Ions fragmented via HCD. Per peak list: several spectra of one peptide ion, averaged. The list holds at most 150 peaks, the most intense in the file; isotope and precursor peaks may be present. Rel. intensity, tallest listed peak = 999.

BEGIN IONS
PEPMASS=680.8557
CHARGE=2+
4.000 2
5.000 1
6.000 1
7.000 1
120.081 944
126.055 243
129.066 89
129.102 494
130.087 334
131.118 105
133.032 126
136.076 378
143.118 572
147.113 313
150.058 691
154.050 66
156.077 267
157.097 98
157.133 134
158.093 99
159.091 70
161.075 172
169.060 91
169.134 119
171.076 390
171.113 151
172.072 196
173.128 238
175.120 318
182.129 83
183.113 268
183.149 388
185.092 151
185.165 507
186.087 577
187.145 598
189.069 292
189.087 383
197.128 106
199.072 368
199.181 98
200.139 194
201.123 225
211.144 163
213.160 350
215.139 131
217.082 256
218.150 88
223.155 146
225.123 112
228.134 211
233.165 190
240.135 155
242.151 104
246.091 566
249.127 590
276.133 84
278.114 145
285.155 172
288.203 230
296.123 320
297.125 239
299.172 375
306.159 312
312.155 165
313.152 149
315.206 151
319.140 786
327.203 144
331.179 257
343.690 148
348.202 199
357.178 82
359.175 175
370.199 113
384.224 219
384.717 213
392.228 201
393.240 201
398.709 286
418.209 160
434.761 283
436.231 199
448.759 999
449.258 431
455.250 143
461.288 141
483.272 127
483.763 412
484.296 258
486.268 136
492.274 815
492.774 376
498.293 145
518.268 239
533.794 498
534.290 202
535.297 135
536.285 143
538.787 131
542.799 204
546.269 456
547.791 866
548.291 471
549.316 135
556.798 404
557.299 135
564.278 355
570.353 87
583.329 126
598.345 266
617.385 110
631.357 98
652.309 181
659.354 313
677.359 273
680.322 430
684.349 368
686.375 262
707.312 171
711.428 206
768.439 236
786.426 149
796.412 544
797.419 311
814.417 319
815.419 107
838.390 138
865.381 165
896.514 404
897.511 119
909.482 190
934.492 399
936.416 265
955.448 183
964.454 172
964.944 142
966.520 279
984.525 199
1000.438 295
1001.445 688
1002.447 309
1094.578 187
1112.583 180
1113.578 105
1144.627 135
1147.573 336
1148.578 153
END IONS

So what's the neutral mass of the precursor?
1359.697 Da, where the mass equals 2 times (m/z − 1.00728).

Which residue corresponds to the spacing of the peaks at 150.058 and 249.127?
Observed 99.069, residue mass 99.068, matched to valine (V).

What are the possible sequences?
ESPLHIHLGQVM
Estimated confidence: 99%

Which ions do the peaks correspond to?
150.058 y1, 189.087 a2, 199.072 b2-H2O, 217.082 b2, 249.127 y2, 285.155 internal-GQV, 296.123 b3-H2O, 299.172 internal-LGQ, 348.202 internal-PLH, 359.175 y3-H2O, 398.709 b7-H2O 2+, 436.231 internal-HLGQ, 455.250 b8-H2O 2+, 461.288 internal-PLHI, 483.763 b9-H2O 2+, 536.285 a5, 546.269 b5-H2O, 547.791 b10-H2O 2+, 548.291 b10-H2O 2+ 13C, 556.798 b10 2+, 557.299 b10 2+ 13C, 564.278 b5, 598.345 internal-PLHIH, 659.354 b6-H2O, 677.359 b6, 684.349 y6, 711.428 internal-PLHIHL, 786.426 a7, 796.412 b7-H2O, 797.419 b7-H2O 13C, 814.417 b7, 815.419 b7 13C, 909.482 b8-H2O, 934.492 y8, 966.520 b9-H2O, 984.525 b9, 1094.578 b10-H2O, 1112.583 b10, 1113.578 b10 13C, 1144.627 y10

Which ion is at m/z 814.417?
The peak at m/z 814.417 belongs to b7, i.e. the first 7 residues (ESPLHIH), charge 1+.

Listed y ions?
y1, y2, y6, y8 and y10.

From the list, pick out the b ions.
b2, b5, b6, b7, b9 and b10.

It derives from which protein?
Ribosomal RNA small subunit methyltransferase E (rsmE, P0AGL7), residues 75 to 86.